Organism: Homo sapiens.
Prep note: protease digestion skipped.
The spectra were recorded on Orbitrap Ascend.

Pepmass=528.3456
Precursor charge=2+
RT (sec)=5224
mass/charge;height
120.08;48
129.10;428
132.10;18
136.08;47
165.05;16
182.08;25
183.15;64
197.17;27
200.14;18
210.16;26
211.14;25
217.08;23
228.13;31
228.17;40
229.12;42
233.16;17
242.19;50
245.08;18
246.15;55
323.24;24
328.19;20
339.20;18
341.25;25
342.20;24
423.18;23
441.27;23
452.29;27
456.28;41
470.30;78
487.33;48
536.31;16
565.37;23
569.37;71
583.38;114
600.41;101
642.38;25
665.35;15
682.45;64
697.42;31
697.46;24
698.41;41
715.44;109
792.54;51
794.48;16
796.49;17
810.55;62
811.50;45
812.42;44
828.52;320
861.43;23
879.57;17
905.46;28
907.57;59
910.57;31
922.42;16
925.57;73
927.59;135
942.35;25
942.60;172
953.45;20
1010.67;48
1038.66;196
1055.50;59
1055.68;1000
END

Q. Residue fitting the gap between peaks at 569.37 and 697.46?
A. The spacing of 128.09 matches lysine (K), whose residue mass is 128.09.

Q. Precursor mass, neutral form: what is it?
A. Using (m/z − 1.00728) × 2, the mass is 1054.677 Da.

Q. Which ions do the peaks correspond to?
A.
m/z 132.10: y1 +L
m/z 246.15: y2 +N
m/z 487.33: y4 +KI
m/z 600.41: y5 +L
m/z 715.44: y6 +D
m/z 828.52: y7 +L
m/z 927.59: y8 +V
m/z 228.17: b2 +KV
m/z 341.25: b3 +L
m/z 456.28: b4 +D
m/z 569.37: b5 +L
m/z 697.46: b6 +K
m/z 810.55: b7 +I
m/z 228.13: y2-H2O
m/z 229.12: y2-NH3
m/z 342.20: y3-NH3
m/z 470.30: y4-NH3
m/z 583.38: y5-NH3
m/z 697.42: y6-H2O
m/z 698.41: y6-NH3
m/z 811.50: y7-NH3
m/z 910.57: y8-NH3
m/z 210.16: b2-H2O
m/z 211.14: b2-NH3
m/z 323.24: b3-H2O
m/z 792.54: b7-H2O
m/z 907.57: b8-NH3
m/z 1055.68: p
m/z 328.19: internal VLD
m/z 441.27: internal VLDL

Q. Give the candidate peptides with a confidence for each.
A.
* KVLDLKINL (very strong, 99%)